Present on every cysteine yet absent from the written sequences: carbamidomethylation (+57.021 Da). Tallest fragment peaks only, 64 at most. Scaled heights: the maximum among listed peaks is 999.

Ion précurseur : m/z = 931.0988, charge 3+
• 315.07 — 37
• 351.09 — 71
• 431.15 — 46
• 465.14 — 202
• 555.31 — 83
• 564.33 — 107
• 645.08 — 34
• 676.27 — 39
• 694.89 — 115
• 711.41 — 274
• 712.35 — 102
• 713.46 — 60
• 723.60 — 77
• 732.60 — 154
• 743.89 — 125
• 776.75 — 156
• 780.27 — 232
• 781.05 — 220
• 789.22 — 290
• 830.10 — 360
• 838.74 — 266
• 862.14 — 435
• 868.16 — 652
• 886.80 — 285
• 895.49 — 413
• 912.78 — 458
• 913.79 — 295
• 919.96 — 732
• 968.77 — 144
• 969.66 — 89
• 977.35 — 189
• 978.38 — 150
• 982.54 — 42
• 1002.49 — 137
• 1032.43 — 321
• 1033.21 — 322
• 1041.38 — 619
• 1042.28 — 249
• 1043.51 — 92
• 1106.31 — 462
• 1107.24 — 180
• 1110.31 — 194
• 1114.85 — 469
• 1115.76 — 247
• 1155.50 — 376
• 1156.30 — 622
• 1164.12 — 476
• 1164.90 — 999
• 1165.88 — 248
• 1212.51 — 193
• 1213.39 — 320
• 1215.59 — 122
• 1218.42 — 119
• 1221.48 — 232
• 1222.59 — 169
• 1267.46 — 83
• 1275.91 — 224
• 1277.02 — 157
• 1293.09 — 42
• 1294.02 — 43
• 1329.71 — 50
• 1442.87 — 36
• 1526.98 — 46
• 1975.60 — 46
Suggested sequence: QIDTDGRGNAQGHLIVNYQFVNCGD
Conf.: 0.99
Molecular formula: C117H179N37O41S
Calculated mass: 2790.2780 Da
Share of listed intensity explained: 46%
Backbone bonds with an ion: 16 of 24
Precursor neutral mass: 2790.275 Da
Peak annotations: 351.09 = y3, 465.14 = y4, 564.33 = y5, 676.27 = b13²⁺, 711.41 = y6, 712.35 = y6 isotope, 732.60 = b14²⁺, 780.27 = b15-NH3²⁺ or b15-H2O²⁺, 789.22 = b15²⁺, 838.74 = b16²⁺, 895.49 = b17²⁺, 977.35 = b18²⁺, 1002.49 = y8, 1032.43 = b19-H2O²⁺ or b19-NH3²⁺, 1041.38 = b19²⁺, 1110.31 = y20²⁺, 1114.85 = b20²⁺, 1155.50 = b21-H2O²⁺ or b21-NH3²⁺, 1156.30 = b11, 1164.12 = b21²⁺, 1212.51 = b22-NH3²⁺ or b22-H2O²⁺, 1213.39 = b12, 1215.59 = y10, 1218.42 = y22²⁺, 1221.48 = b22²⁺, 1275.91 = y23²⁺, 1329.71 = b24²⁺

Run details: Species: Populus tremula x Populus alba. The study asks whether poplar LYM2 paralogs and PcLYM2-2 splice variants are made as proteins and bind chitin. Leaf protein extracts of soil-grown grey poplar were enriched on chitin magnetic beads, and the pull-downs were separated by SDS-PAGE, digested in-gel and analysed by LC-MS/MS; there is no control group. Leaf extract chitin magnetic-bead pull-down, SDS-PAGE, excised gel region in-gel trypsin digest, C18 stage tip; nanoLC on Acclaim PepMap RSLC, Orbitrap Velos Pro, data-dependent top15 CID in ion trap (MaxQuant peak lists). Conditions of this sample: strain: INRA 717-1B4; material: leaf; extract: chitin bead affinity pull-down, SDS-PAGE gel slice in-gel tryptic digest. The protein sample was treated with trypsin for digestion. Acquired on LTQ Orbitrap Velos. Fragment masses are of low resolution, good to about 0.5 m/z.